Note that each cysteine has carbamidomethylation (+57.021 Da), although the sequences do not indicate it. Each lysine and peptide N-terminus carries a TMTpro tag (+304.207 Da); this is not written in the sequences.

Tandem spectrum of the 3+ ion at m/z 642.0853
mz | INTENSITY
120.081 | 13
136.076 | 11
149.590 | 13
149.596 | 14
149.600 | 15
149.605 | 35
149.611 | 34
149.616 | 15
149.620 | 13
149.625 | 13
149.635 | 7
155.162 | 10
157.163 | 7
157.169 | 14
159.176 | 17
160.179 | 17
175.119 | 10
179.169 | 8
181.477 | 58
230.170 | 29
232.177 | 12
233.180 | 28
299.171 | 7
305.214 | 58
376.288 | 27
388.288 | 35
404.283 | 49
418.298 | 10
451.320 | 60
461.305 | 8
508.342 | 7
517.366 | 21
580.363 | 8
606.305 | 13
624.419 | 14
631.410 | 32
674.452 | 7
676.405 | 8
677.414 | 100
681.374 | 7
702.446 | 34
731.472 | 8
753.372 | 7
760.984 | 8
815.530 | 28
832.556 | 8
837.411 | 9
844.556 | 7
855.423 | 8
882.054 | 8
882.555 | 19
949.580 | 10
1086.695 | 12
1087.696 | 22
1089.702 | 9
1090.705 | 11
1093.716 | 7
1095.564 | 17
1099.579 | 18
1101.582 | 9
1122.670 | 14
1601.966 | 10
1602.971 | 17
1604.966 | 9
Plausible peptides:
1) VLNALKPEK: 99%
Mods: only the fixed ones
Calculated mass: 1923.2339 Da
Error: +0.1 ppm
Share of listed intensity explained: 39%
Bond coverage: 8 of 8
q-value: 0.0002
Order taken from the database: none
Fragment matches:
677.414,y3
451.320,y1
305.214,intact tag
404.283,b1
702.446,b4
631.410,b3
815.530,b5
376.288,a1
517.366,b2
624.419,b6++
580.363,y2
760.984,y8++
731.472,int NALK
674.452,a4
299.171,int LNA

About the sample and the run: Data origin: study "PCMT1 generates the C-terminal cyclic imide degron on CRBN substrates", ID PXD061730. The study covers Homo sapiens and Mus musculus. Sample details: run type: fraction series; material: hippocampus; tmt channels: wild type and Crbn knockout mice (4 each); fraction: 10. enzyme=trypsin. Data were collected with HCD fragmentation on Orbitrap Eclipse.